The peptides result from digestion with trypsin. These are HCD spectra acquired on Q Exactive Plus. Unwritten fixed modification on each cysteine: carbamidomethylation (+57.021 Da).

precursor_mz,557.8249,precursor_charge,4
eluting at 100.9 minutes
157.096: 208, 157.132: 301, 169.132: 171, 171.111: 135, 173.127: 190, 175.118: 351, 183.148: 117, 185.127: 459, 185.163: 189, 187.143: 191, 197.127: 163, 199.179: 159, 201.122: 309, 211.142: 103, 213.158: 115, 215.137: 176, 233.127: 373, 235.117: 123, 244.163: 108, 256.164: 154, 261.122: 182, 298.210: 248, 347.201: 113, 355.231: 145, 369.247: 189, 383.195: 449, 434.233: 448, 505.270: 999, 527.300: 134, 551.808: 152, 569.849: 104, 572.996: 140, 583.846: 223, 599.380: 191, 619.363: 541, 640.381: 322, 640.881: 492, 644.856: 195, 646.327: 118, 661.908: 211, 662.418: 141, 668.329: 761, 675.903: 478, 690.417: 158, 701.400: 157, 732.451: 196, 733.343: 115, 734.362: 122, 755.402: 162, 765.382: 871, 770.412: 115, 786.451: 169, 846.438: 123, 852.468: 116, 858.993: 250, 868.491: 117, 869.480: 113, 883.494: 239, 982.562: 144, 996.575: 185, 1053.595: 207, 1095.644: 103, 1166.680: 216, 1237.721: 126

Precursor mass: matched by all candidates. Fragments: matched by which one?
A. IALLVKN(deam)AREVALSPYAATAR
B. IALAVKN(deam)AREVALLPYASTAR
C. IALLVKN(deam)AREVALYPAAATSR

B, that is, IALAVKN(deam)AREVALLPYASTAR.

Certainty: 0.90
Fragment ions: a2 157.132 | int(AV) 171.111 | y1 175.118 | int(LP-CO) 183.148 | b2 185.127 | int(LP) 211.142 | int(PY-CO) 233.127 | int(ALA) 256.164 | int(PY) 261.122 | b3 298.210 | y3 347.201 | int(ALAV) 355.231 | b4 369.247 | y7^2 383.195 | y4 434.233 | y5 505.270 | b11^2 583.846 | b12^2 619.363 | y6 668.329 | b13^2 675.903 | b14^2 732.451 | y7 765.382 | b11 1166.680 | b12 1237.721